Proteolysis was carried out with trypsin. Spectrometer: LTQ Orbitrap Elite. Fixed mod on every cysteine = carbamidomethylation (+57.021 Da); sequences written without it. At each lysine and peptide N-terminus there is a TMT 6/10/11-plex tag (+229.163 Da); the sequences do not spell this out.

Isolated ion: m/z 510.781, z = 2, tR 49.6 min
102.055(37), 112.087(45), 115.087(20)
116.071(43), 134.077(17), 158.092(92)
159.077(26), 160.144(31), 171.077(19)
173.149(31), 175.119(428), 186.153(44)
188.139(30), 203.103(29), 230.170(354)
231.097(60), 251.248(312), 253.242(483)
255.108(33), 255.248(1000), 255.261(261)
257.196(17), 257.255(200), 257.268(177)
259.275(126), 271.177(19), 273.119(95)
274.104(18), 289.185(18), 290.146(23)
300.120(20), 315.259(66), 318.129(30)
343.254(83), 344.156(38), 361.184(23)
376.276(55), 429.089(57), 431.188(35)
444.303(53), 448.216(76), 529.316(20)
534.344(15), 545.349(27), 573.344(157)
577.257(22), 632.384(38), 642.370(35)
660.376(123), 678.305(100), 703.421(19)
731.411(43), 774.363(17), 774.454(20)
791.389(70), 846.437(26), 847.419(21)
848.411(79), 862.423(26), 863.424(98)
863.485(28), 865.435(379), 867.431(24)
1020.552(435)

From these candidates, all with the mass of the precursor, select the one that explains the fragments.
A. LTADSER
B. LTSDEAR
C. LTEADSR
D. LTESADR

Choose D, LTESADR. In terms of matched b and y ions, the counts are 6 for A, 6 for B, 8 for C and 12 for D.

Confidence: 0.99
Fragment assignments:
175.119,y1
290.146,y2
361.184,y3
448.216,y4
577.257,y5
678.305,y6
343.254,b1
444.303,b2
573.344,b3
660.376,b4
731.411,b5
846.437,b6
158.092,y1-NH3
273.119,y2-NH3
344.156,y3-NH3
431.188,y4-NH3
642.370,b4-H2O
315.259,a1
545.349,a3
632.384,a4
703.421,a5
1020.552,precursor
274.104,internal-SAD
300.120,internal-TES-H2O
318.129,internal-TES
102.055,E immonium
112.087,R-NH3 immonium
230.170,tag ion